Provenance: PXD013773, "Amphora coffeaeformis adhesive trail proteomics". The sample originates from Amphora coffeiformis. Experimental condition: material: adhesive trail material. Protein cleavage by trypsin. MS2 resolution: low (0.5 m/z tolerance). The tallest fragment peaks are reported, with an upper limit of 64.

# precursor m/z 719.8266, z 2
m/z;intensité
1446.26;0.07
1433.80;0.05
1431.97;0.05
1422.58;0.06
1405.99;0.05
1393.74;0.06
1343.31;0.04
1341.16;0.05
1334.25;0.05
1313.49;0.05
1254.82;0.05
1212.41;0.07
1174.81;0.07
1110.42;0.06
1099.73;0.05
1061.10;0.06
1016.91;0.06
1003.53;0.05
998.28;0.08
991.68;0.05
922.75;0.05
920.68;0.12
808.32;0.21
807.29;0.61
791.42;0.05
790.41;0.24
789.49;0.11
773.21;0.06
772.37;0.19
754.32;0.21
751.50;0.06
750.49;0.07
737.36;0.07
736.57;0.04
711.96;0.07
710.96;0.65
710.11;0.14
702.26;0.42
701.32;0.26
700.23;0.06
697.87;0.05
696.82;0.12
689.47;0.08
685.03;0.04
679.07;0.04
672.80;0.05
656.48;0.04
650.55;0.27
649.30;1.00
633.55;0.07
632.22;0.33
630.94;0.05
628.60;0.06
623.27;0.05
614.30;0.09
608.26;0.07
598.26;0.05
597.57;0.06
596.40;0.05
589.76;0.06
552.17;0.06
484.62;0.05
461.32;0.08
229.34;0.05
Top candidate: ASSSDALGTPETRM(+15.99) [0.99]
Mods: oxidation on M14 | Monoisotopic mass: 1437.6406 Da | Mass error: -1.3 ppm | Explained intensity: 51% | Source protein: VWFD domain-containing protein (A0A516EZ61) | Protein positions: 279-292 | Organism: Amphora coffeiformis | Termini: one end was not made by the enzyme | Residues the ladder does not order: A1-D5, E11-M14
Ion assignments: 649.30 y5+, 710.96 prec-H2O++, 807.29 y7+, 632.22 b7+, 790.41 b9+, 808.32 y7+ isotope, 772.37 b9-H2O+, 920.68 y8+, 789.49 y7-H2O+, 614.30 b7-H2O+, 689.47 b8+, 750.49 y6+, 773.21 b9-H2O+ isotope, 552.17 y4+, 991.68 y9+, 791.42 b9+ isotope